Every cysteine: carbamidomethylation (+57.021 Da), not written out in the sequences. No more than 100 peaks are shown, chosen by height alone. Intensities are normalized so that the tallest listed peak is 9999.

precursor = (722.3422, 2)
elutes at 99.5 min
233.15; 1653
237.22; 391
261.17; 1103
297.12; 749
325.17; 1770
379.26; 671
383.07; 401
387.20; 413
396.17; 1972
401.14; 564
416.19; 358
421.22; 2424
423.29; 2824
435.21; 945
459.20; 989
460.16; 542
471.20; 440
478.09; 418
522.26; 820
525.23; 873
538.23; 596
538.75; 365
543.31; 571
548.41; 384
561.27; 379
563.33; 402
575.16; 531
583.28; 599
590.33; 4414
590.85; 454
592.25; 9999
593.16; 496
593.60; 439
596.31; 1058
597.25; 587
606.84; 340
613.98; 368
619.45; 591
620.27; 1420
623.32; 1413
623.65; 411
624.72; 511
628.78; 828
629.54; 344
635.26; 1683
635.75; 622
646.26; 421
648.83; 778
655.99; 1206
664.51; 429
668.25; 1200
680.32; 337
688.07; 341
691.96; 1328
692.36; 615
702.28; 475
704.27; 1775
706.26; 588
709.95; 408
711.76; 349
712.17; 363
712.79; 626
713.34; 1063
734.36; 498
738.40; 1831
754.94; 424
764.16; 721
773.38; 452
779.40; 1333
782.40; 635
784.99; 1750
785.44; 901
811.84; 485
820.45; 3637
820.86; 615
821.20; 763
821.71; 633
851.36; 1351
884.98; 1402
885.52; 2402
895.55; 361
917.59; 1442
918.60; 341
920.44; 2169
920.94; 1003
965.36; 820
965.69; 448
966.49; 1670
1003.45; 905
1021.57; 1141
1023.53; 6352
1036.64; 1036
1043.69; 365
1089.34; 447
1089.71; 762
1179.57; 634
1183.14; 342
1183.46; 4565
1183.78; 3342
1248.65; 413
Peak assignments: y3 = 423.29, y4 = 522.26, y5 = 623.32, y6 = 738.40, y7 = 851.36, y8 = 966.49, y9 = 1023.53, y10 = 1183.46, y10++ = 592.25, y11++ = 648.83, b2 = 261.17, b3 = 421.22, b6 = 706.26, b9 = 1021.57, b5-H2O = 575.16, b9-H2O = 1003.45, a2 = 233.15, p-H2O++ = 713.34
Suggested sequence: FLCGDLDTVFEK (0.99)
Modified residues: only the fixed ones; Calculated mass: 1442.6752 Da; Error: -3.7 ppm; Cleavages seen: 9 of 11; Taxon: Prymnesium parvum; Order not fixed by the main ion series: F10-K12

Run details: Sample: Prymnesium parvum. Recorded for this sample: strain: 12B1; material: lyophilized cell pellet; extract: tryptic peptides (urea/SDS lysate). Digest: trypsin. Instrument: Orbitrap Fusion, CID. Fragment m/z values are accurate only to about 0.5.